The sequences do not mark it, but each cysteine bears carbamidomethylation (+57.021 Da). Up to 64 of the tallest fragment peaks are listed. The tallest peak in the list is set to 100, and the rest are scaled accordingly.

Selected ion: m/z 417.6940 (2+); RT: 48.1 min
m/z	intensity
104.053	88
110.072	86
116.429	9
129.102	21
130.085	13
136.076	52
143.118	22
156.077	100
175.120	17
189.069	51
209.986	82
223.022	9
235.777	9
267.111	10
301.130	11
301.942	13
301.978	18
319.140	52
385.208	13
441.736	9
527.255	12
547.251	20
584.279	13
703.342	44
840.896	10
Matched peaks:
m/z 104.05: immonium M
m/z 110.07: immonium H
m/z 136.08: immonium Y
m/z 156.08: y(1)
m/z 189.07: b(2)
m/z 301.13: y(2)-H2O
m/z 319.14: y(2)
m/z 385.21: internal-GVEV
m/z 547.25: y(4)
m/z 703.34: y(6)
First choice: MGVEVYH (prob. 0.99)
Monoisotopic mass: 833.3742 Da
Error: -0.9 ppm
Cleavages seen: 5 of 6
Cleavage: one end was not made by the enzyme
Order not fixed by the main ion series: E4-V5

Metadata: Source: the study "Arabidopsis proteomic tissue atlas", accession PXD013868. Derived from Arabidopsis thaliana. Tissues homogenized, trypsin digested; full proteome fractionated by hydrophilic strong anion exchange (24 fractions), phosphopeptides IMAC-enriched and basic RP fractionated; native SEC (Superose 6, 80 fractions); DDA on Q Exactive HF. Experimental condition: strain: Columbia-0; genotype: wild type. Peptides were generated by digestion with trypsin. Run on Q Exactive HF, fragmented with HCD.